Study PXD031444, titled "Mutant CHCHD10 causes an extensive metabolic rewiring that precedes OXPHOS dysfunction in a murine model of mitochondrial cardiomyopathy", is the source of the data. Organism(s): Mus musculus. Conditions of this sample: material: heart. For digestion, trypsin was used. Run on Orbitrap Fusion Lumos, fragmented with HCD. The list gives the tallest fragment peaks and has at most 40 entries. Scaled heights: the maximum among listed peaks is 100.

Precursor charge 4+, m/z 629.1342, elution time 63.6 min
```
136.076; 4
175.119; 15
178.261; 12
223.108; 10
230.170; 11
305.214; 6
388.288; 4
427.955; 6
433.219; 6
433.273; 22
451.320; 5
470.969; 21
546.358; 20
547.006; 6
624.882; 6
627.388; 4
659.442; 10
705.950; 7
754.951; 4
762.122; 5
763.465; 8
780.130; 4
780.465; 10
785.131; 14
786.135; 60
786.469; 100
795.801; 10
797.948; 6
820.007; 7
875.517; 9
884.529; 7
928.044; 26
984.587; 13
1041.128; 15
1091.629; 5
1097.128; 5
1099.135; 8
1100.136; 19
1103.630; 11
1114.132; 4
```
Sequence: [+304.2071]-QLLSELDEEK[+304.2071]K[+304.2071]IR
Probability: 0.99
Alternatives: none found
Modifications: a TMTpro tag on the N-terminus, a TMTpro tag on K10 and a TMTpro tag on K11
Monoisotopic mass: 2512.5046 Da
Error: +1.2 ppm
Matched intensity: 43%
Bond coverage: 9 of 12
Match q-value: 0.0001
Protein match: SH3 domain-containing kinase-binding protein 1 (Sh3kbp1, Q8R550)
Position in protein: 680-692
Organism: Mus musculus
Neutral mass: 2512.508 Da
Order not shown by the fragments: E9-I12
Assignments: y1 at 175.119, whole tag at 305.214, y5^3 at 427.955, b1 at 433.273, y6^3 at 470.969, b2 at 546.358, y8^3 at 547.006, prec-NH3^4 at 624.882, b3 at 659.442, y6^2 at 705.950, y7-NH3^2 at 754.951, y7^2 at 763.465, b12^3 at 780.465, y8^2 at 820.007, b5 at 875.517, y9^2 at 884.529, y10^2 at 928.044, y11^2 at 984.587, y12^2 at 1041.128, b7 at 1103.630